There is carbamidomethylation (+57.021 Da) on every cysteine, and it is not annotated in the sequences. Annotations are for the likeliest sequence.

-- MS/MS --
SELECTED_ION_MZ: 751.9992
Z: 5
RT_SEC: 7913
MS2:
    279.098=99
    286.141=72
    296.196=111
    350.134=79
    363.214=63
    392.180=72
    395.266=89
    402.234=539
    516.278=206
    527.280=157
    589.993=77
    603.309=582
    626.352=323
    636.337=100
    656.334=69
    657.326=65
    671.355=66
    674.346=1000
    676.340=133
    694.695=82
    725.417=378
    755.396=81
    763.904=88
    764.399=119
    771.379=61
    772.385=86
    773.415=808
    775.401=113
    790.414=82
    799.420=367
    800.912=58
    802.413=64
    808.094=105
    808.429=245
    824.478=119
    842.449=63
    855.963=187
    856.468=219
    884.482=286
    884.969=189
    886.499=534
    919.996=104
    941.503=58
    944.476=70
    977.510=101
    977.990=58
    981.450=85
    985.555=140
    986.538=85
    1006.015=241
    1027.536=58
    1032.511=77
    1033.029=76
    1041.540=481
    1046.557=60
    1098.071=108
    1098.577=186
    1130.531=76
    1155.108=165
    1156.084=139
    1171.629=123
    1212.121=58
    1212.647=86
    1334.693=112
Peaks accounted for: y7 at 674.346 | y8 at 773.415 | y6 at 603.309 | y4 at 402.234 | y9 at 886.499 | b22^2 at 1041.540 | b7 at 725.417 | b16^2 at 799.420 | b6 at 626.352 | b18^2 at 884.482 | b25^3+i at 808.429 | b21^2 at 1006.015 | b17^2+i at 856.468 | y5 at 516.278 | b17^2 at 855.963 | b23^2+i at 1098.577 | b24^2 at 1155.108 | b5 at 527.280 | y10 at 985.555 | y12 at 1171.629 | b15^2+i at 764.399 | b8 at 824.478 | y13 at 1334.693 | internal PVV at 296.196 | b23^2 at 1098.071 | b25^3 at 808.094 | b19^2 at 919.996 | b20^2 at 977.510 | b12^2 at 636.337 | internal YD at 279.098 | internal PVVV at 395.266 | b15^2 at 763.904 | b22^3 at 694.695 | b16-H2O^2 at 790.414 | y8-H2O at 755.396 | internal YDA at 350.134 | b18^3 at 589.993 | b22-NH3^2 at 1033.029 | internal DAV at 286.141 | internal LYD at 392.180 | y7-H2O at 656.334 | y7-NH3 at 657.326 | b7^2 at 363.214
First choice: SDKPVVVVGSM(ox)RPGTALGADGALNLYDAVLVASNPASK, 0.99
Modified residues: oxidation on M11
Monoisotopic mass: 3754.9564 Da
Precursor mass error: +0.9 ppm
Bond coverage: 24 of 37
Organism: Cupriavidus metallidurans

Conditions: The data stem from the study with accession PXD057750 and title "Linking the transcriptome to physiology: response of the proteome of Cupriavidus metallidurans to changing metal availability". Material from Cupriavidus metallidurans CH34 was analysed. Ultrasonication, ultracentrifugation into soluble and membrane fractions, SP3 digestion with trypsin/Lys-C, C18 cleanup; 180 min nanoLC gradient, Orbitrap Exploris 480 with FAIMS, label-free. Sample conditions: medium: Tris-buffered mineral salt medium with sodium gluconate. Digestion of the proteins employed trypsin. Instrument: Orbitrap Exploris 480 (fragmentation by HCD).